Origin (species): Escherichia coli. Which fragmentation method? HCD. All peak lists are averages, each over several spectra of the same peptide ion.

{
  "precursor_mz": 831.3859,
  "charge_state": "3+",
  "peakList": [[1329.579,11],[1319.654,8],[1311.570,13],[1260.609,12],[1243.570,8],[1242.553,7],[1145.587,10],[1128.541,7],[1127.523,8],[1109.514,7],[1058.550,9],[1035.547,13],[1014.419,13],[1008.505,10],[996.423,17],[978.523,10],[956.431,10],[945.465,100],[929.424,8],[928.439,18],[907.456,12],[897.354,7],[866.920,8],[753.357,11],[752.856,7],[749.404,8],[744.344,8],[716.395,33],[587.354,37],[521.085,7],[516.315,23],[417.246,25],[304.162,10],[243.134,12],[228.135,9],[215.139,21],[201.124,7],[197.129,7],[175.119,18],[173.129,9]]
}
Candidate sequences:
- ELAGWM[+57.0215]C[+57.0215]DVLDSINDEAVIER, probability 0.80
- [+57.0215]-ELAGWMC[+57.0215]DVLDSINDEAVIER, probability 0.15
- ELAGWMC[+57.0215]D[+57.0215]VLDSINDEAVIER, probability 0.05
The site of the modification is ambiguous.
Protein: Serine hydroxymethyltransferase (glyA, P0A825)
Position in protein: 381-401
Organism: Escherichia coli
Marked peaks (best match): y8 945.465 | y5 587.354 | y6 716.395 | y3 417.246 | y4 516.315 | a2 215.139 | y8-NH3 928.439 | y1 175.119 | y11 1260.609 | b2 243.134 | y10 1145.587 | y2 304.162 | int IN 228.135 | y9 1058.550 | int SI-CO 173.129 | int SI 201.124